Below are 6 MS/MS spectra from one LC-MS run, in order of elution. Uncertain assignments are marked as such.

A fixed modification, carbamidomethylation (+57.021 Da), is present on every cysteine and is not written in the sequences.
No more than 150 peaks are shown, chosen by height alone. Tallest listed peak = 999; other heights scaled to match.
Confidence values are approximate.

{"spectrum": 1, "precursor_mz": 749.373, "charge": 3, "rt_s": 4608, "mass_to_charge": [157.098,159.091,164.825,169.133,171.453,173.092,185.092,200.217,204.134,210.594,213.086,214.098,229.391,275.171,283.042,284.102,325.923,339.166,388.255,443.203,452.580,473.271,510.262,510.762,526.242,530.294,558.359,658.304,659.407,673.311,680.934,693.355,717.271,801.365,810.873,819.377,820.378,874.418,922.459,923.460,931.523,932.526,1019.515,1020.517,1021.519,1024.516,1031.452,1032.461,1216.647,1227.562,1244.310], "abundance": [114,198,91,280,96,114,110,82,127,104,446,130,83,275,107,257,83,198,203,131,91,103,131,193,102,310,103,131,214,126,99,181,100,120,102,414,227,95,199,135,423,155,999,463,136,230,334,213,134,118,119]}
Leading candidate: ASHFTFQPDPVPTQYGPTQK
Est. probability: 0.90
Marked peaks:
185.09  internal PD-28
213.09  internal PD
275.17  y2
443.20  b4
473.27  y4
510.26  y9^2
526.24  b5-18
530.29  y5
673.31  b6-18
693.36  y6
801.37  b7-18
819.38  b7
820.38  b7+i
922.46  y8
923.46  y8+i
1019.52  y9
1020.52  y9+i
1021.52  y9+2i
1031.45  b9
1032.46  b9+i

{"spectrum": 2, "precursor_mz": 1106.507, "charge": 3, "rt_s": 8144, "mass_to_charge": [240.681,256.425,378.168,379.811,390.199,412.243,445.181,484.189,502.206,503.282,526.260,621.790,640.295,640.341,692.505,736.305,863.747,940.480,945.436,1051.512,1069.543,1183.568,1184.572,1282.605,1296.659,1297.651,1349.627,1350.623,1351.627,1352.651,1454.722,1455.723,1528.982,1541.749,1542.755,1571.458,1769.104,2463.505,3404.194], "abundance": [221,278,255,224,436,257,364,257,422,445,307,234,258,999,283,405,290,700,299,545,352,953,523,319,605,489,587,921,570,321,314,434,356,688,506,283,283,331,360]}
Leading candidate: SGFGGGSGFGGGSGFGGGFELSSALDQSNVHLNEK
Est. probability: 0.90
Marked peaks:
390.20  y3
445.18  b6-18
503.28  y4
526.26  y9-17^2
640.34  y5
736.31  b9-18
940.48  y8
1051.51  y20^2
1183.57  y10
1184.57  y10+i
1282.61  y26^2
1296.66  y11
1454.72  y13
1455.72  y13+i
1541.75  y14
1542.76  y14+i

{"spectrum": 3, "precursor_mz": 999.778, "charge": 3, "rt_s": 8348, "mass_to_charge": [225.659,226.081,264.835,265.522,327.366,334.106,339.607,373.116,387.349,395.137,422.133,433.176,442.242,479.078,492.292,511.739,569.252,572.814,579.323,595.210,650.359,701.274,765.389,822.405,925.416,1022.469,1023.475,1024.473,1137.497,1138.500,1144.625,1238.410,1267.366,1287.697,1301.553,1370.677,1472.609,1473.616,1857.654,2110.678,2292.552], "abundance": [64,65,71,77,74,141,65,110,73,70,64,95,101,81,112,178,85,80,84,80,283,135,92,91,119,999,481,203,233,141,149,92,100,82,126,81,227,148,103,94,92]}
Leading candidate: SLYNEELVSM[Oxidation]DVQGDYDPCDASGFIR at M+1
Est. probability: 0.85
Marked peaks:
373.12  internal DPC
492.29  y4
511.74  y9^2
569.25  y10^2
579.32  y5
650.36  y6
765.39  y7
925.42  y8
1022.47  y9
1023.48  y9+i
1024.47  y9+2i
1137.50  y10
1138.50  y10+i
1472.61  y13
1473.62  y13+i

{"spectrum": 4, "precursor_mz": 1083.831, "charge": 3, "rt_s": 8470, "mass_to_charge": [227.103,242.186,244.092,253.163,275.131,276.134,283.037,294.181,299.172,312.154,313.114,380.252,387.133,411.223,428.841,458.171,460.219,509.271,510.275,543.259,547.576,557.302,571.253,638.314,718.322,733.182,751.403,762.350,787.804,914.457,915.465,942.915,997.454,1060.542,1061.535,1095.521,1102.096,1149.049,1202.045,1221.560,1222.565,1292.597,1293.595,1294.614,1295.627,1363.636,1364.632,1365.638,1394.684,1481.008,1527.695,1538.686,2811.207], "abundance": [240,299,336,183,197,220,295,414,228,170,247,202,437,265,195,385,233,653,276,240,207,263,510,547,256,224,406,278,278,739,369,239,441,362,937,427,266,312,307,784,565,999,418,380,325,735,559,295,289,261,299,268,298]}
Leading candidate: GQLPSFKHGDN[Deamidated]IVNESCAACFYLESQFK at M+2
Est. probability: 0.55
Close rivals: GQLPSFKHGDNIVN[Deamidated]ESCAACFYLESQFK at M+2 - 0.35
Marked peaks for the leading candidate:
244.09  internal NE
276.13  internal QF
294.18  y2
299.17  b3
509.27  y4
510.28  y4+i
638.31  y5
751.40  y6
914.46  y7
915.47  y7+i
1061.54  y8
1221.56  y9
1222.57  y9+i
1292.60  y10
1293.60  y10+i
1363.64  y11
1364.63  y11+i
1365.64  y11+2i

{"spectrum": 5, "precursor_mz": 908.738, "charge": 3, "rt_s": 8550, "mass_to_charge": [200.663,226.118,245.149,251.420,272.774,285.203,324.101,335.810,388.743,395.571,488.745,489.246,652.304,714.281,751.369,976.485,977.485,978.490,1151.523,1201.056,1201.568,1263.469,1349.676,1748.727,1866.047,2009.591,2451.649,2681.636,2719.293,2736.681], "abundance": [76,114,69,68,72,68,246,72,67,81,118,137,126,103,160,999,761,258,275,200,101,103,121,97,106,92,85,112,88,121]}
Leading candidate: YCVGDEISMADICLVPQVYNAER plus a sodium ion in place of a proton (+21.982 Da), site not determined
Est. probability: 0.40
Marked peaks:
226.12  internal PQ
324.10  b2
488.75  y8^2
489.25  y4
652.30  y5
751.37  y6
976.49  y8
977.49  y8+i
978.49  y8+2i
1151.52  y20^2
1201.06  y21^2
1201.57  y21^2+i
1263.47  b11
1748.73  b15

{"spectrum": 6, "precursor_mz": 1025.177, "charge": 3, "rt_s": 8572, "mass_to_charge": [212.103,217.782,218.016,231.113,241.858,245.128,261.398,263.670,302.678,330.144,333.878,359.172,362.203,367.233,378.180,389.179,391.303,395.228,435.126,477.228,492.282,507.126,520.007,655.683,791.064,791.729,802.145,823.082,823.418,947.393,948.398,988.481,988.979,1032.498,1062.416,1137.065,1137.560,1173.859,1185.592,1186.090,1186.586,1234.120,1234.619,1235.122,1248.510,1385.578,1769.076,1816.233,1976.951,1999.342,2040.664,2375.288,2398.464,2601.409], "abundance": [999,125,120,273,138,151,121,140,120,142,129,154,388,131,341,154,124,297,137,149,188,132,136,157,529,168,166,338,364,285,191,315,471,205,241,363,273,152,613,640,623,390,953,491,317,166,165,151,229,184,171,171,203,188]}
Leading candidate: FTFPNPPPLSPPILGLHSVDFCYDSQK
Est. probability: 0.90
Marked peaks:
231.11  b2-18
359.17  internal FPN
362.20  y3
378.18  b3-18
395.23  internal PPLS
477.23  y4
492.28  internal PPPLS
947.39  y7
948.40  y7+i
988.48  y17^2
988.98  y17^2+i
1062.42  y8
1137.07  y20^2
1137.56  y20^2+i
1185.59  y21^2
1186.09  y21^2+i
1186.59  y21^2+2i
1234.12  y22^2
1234.62  y22^2+i
1235.12  y22^2+2i
1248.51  y10
1385.58  y11

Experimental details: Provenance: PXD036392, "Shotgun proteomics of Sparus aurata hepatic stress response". The origin of the sample is Sparus aurata. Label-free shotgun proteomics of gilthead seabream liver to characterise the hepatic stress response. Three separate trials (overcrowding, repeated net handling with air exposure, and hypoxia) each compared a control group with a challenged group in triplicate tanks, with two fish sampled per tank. Sample conditions: material: liver; trial: net handling; time: 45 days. For digestion, trypsin was used. Spectra from Q Exactive.